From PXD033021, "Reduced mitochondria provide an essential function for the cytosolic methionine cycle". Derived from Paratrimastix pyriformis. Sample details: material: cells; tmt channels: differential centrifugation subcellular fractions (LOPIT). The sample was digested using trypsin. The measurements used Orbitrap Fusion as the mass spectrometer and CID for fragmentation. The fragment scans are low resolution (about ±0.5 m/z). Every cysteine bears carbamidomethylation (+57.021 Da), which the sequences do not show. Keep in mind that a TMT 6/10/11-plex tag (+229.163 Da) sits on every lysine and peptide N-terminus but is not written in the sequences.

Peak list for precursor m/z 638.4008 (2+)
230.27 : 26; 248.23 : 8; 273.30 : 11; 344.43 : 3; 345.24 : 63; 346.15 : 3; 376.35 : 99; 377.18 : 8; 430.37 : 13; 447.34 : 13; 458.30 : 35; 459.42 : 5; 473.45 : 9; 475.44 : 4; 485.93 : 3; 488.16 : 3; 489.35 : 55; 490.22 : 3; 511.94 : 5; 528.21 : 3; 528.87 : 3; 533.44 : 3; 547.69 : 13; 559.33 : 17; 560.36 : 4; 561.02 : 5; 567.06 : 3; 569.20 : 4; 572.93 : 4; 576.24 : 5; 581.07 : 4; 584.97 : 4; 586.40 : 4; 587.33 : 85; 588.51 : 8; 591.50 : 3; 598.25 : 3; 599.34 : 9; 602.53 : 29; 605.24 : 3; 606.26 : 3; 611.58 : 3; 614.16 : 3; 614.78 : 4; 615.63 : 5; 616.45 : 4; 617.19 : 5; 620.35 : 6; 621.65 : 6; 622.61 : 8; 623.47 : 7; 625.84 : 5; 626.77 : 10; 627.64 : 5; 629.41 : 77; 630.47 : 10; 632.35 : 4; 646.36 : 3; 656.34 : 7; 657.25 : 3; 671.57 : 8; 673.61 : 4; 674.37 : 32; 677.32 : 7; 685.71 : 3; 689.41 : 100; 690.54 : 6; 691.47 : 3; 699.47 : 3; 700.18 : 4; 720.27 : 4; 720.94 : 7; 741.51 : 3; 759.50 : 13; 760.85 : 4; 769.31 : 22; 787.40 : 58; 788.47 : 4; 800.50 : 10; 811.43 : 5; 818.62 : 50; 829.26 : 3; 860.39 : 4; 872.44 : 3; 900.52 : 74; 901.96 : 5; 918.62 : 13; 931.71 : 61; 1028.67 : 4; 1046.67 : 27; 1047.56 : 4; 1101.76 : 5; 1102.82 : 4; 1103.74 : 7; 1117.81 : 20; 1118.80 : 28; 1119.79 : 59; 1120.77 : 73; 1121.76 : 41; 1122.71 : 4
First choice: N[Deamidated]LESLIK
Match probability: 99%
Modifications: deamidation on N1 | Elemental formula: C52[13C]8H104N10[15N]2O17 | Calculated mass: 1274.7851 Da | Cleavages seen: 6 of 6 | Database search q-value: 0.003 | Source protein: Cobalamin synthesis protein P47K (PAPYR_6463, A0ABQ8UME8) | Observed mass: 1274.787 Da
Peaks accounted for: {"689.41": "y4", "376.35": "y1", "587.33": "b3", "629.41": "p-18^2", "900.52": "b6", "345.24": "b1", "931.71": "y6", "787.40": "b5", "489.35": "y2", "818.62": "y5", "458.30": "b2", "674.37": "b4", "602.53": "y3", "559.33": "a3", "430.37": "a2", "759.50": "a5", "800.50": "y5-18", "588.51": "b3 13C", "671.57": "y4-18", "377.18": "y1 13C", "656.34": "b4-18", "690.54": "y4 13C", "459.42": "b2 13C", "788.47": "b5 13C", "490.22": "y2 13C", "646.36": "a4"}